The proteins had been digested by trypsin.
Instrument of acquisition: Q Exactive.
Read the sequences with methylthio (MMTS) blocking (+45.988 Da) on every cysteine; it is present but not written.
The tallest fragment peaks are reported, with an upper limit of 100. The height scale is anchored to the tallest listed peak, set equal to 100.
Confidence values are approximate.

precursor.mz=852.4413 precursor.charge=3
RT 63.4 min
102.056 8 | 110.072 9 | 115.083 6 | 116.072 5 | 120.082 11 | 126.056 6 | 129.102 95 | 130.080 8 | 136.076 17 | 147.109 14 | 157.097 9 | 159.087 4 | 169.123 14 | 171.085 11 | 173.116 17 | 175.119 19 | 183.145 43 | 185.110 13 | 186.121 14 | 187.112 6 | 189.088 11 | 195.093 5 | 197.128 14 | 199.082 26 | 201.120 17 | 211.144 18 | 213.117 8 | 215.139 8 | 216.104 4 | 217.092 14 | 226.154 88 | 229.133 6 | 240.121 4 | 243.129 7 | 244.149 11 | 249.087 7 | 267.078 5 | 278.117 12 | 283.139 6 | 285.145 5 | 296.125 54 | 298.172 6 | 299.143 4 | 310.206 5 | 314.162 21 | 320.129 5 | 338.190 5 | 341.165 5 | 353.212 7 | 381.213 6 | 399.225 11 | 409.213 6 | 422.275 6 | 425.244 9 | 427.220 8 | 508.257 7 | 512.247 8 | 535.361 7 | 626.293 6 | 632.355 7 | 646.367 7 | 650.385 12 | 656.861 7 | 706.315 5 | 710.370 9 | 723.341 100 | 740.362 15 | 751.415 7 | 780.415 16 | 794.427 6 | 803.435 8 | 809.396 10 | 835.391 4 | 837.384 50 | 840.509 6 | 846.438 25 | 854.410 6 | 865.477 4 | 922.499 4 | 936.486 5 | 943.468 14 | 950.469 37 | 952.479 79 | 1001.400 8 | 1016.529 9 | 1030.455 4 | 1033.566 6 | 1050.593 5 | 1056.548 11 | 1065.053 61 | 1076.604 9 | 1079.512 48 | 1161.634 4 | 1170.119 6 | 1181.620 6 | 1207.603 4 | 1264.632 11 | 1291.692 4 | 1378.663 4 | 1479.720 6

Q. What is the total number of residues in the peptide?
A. It contains 23 residues.

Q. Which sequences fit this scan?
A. ESPLPKPVLDTNGKELNPNSSYR, probability 0.99

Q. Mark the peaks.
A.
102.056 a1
136.076 imm Y
175.119 y1
189.088 a2
197.128 internal PV
211.144 internal PL
226.154 internal PK
296.125 b3-H2O
399.225 a4
409.213 b4-H2O
422.275 internal PKPV
427.220 b4
512.247 y4
535.361 internal PKPVL
626.293 y5
650.385 internal PKPVLD
706.315 y6-NH3
723.341 y6
740.362 y13(2+)
780.415 y21(3+)
794.427 b15-H2O(2+)
803.435 b15(2+)
837.384 y7
846.438 parent-H2O(3+)
854.410 y15(2+)
943.468 y17-H2O(2+)
950.469 y8
952.479 y17(2+)
1016.529 y18(2+)
1056.548 y19-NH3(2+)
1065.053 y19(2+)
1076.604 b10
1079.512 y9
1170.119 y21(2+)
1207.603 y10
1264.632 y11
1291.692 b12
1378.663 y12
1479.720 y13